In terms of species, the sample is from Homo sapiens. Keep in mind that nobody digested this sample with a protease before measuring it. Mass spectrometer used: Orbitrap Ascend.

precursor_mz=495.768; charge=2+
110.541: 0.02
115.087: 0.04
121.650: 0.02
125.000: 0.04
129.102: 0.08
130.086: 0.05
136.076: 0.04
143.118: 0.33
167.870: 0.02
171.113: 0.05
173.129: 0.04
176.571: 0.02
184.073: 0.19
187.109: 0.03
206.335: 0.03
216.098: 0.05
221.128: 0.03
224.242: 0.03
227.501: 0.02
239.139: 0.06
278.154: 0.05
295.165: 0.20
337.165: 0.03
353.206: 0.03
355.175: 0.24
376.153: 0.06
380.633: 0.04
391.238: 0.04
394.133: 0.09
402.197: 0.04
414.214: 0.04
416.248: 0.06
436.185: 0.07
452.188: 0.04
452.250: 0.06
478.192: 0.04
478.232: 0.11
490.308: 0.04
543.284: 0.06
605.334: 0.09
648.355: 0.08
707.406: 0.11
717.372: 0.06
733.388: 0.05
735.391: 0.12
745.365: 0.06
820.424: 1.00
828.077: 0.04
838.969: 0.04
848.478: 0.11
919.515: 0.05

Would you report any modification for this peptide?
None to report.

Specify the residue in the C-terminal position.
K, that is, lysine.

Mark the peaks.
[(129.10, "y1-H2O"), (130.09, "y1-NH3"), (143.12, "a2"), (171.11, "b2"), (187.11, "int VS"), (216.10, "int SQ"), (278.15, "y2"), (391.24, "y3"), (490.31, "y4"), (605.33, "y5"), (733.39, "y6"), (820.42, "y7")]

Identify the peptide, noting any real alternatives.
AVSQDVLMK
Match confidence: 99%
Runners-up: -